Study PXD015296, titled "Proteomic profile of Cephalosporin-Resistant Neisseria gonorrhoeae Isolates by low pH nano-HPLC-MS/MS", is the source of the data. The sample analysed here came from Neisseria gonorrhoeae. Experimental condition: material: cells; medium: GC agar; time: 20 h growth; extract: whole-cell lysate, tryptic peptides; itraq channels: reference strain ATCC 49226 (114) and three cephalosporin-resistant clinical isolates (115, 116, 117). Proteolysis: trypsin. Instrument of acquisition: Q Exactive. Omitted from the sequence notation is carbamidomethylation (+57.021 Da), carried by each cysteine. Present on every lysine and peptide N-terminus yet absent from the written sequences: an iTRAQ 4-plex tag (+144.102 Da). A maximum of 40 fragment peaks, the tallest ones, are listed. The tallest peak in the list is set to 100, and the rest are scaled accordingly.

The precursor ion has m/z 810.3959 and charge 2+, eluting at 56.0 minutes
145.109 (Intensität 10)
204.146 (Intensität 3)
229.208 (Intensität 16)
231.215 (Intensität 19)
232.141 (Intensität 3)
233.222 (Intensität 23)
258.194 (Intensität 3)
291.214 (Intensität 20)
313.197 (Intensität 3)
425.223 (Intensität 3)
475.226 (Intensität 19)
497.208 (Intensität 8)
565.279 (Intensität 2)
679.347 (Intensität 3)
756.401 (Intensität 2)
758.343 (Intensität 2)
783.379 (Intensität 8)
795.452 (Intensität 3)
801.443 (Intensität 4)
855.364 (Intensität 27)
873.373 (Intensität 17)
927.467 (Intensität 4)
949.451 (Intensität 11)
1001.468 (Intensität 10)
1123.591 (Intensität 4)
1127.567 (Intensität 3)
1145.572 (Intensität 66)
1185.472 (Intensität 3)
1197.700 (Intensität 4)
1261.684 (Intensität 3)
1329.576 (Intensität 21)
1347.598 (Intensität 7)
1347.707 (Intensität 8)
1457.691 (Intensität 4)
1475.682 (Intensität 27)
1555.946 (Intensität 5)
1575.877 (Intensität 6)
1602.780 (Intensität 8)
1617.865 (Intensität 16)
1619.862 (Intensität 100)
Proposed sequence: not identified
Observed mass: 1618.777 Da